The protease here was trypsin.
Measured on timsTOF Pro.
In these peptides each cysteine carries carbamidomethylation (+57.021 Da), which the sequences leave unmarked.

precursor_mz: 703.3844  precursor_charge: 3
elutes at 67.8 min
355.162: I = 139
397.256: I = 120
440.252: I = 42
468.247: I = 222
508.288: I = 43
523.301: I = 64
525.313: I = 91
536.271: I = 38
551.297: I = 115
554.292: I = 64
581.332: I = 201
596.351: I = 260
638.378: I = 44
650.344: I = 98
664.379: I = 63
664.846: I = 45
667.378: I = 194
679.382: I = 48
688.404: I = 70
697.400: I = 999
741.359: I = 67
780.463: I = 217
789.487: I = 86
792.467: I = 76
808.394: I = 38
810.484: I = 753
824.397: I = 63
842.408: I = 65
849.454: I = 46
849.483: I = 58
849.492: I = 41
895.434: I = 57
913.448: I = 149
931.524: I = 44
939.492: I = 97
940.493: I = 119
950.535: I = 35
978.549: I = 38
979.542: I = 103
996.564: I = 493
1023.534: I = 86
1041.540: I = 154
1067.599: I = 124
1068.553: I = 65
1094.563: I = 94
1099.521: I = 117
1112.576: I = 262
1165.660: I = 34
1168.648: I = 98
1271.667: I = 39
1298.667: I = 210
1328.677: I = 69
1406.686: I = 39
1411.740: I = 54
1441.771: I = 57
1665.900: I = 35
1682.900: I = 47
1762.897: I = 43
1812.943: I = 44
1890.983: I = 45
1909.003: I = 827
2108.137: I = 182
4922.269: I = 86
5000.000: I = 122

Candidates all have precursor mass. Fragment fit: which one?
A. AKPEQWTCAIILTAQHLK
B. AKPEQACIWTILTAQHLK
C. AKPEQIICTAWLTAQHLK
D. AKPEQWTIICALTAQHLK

Candidate C, AKPEQIICTAWLTAQHLK. Counting the matched b and y ions gives 10 for A, 10 for B, 21 for C and 12 for D.

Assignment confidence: 99%
Fragment assignments: 355.162: PEQ internal, 397.256: y(3), 468.247: PEQI internal, 508.288: y(4)-17, 525.313: y(4), 554.292: b(5), 581.332: PEQII internal, 596.351: y(5), 664.846: y(11)(2+), 667.378: b(6), 697.400: y(6), 741.359: PEQIIC internal, 780.463: b(7), 792.467: y(7)-18, 810.484: y(7), 940.493: b(8), 978.549: y(8)-18, 979.542: y(8)-17, 996.564: y(8), 1023.534: b(9)-18, 1041.540: b(9), 1067.599: y(9), 1094.563: b(10)-18, 1112.576: b(10), 1168.648: y(10), 1298.667: b(11), 1328.677: y(11), 1411.740: b(12), 1441.771: y(12), 1682.900: y(14), 1890.983: y(16)-18, 1909.003: y(16), 2108.137: precursor